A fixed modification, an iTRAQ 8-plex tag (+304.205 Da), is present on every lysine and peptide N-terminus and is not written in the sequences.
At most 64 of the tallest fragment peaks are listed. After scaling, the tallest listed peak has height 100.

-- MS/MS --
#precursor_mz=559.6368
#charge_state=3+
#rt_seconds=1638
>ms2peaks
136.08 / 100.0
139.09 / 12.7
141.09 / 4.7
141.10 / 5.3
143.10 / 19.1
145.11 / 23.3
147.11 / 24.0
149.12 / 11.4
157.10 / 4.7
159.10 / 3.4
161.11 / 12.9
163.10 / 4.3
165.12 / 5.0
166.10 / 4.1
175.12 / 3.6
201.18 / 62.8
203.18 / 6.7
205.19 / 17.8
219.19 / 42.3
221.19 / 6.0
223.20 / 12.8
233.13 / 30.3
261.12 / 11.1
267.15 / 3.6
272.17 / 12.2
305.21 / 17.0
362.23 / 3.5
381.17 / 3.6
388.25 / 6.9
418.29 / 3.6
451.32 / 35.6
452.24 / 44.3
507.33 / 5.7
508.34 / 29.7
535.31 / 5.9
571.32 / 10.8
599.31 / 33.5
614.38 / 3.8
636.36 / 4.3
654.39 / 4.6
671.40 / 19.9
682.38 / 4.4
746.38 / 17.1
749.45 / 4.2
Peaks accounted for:
- 451.32: y1
- 508.34: y2
- 671.40: y3
- 452.24: b1
- 599.31: b2
- 746.38: b3
- 535.31: b2-CH4SO
- 682.38: b3-CH4SO
- 571.32: a2
- 233.13: internal-PY-CO
- 261.12: internal-PY
- 136.08: imm Y
- 305.21: whole tag
Match: M[Oxidation]FFPYYGK (90%); MYFPYYGK (10%)
Different peptides fit this precursor.
Elemental formula: C68[13C]14H117N15[15N]2O18S; Calculated monoisotopic mass: 1675.8894 Da; Precursor error: -0.5 ppm; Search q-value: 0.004; Protein match: Sodium/potassium-transporting ATPase subunit beta (A0A3Q1EAW8); Location: 302-309; Organism: Acanthochromis polyacanthus; Precursor neutral mass: 1675.889 Da; Order not fixed by the main ion series: P4-Y5

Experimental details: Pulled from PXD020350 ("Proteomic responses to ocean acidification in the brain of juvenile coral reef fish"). Taxon: Acanthochromis polyacanthus. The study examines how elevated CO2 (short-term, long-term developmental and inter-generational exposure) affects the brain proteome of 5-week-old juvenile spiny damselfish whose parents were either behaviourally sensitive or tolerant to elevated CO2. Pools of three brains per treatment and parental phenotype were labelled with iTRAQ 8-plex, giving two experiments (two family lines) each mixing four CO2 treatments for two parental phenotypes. Proteins were digested with trypsin. Mass spectrometer used: Q Exactive HF.